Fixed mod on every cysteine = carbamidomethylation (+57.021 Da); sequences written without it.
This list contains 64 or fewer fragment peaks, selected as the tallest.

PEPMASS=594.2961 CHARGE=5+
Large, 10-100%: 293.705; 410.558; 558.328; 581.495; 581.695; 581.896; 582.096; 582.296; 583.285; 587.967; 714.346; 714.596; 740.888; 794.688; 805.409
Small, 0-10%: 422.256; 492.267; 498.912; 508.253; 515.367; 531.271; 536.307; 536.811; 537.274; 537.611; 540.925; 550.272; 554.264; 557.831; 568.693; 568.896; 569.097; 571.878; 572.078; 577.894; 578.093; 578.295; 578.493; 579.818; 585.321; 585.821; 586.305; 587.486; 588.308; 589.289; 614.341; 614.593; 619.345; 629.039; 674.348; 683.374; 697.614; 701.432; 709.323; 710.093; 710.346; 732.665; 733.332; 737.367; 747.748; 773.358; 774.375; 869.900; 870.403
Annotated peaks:
293.705,y5^2
410.558,y11^3
422.256,y8^2
498.912,b13^3
515.367,y4
536.307,b10^2
536.811,b10^2 isotope
540.925,y14^3
581.495,prec-CH4SO^5
581.695,prec-CH4SO^5 isotope
581.896,prec-CH4SO^5 2nd isotope
582.096,prec-CH4SO^5 3rd isotope
674.348,b12^2
701.432,y6
732.665,b19^3
737.367,y13^2
794.688,b21^3
869.900,b15^2
870.403,b15^2 isotope
ID: VARKPPGFAFM(ox)EM(ox)EDDRDAADAVRKL
Match probability: 0.90
Elemental formula: C127H203N37O41S2
Monoisotopic mass: 2966.4379 Da
Precursor mass error: +2.1 ppm
Share of listed intensity explained: 53%
Protein: Uncharacterized protein (CHLRE_09g408200v5, A8J4I2)
Location: 34-59
Precursor neutral mass: 2966.444 Da
Residues whose order the peaks leave open: V1-F10, M11-E12, E14-D15, D16-D18, V23-L26

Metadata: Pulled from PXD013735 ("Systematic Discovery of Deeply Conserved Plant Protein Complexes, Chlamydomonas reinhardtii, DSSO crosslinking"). Origin (species): Chlamydomonas reinhardtii. The sample: run type: fraction series; strain: UTEX 90; material: whole-cell native extract; treatment: DSSO crosslinking (0.5 mM, 1 hour); extract: size exclusion chromatography fraction of native extract; fraction: SEC fraction 6. The proteins underwent chymotrypsin digestion. Acquisition: CID on Orbitrap Fusion Lumos.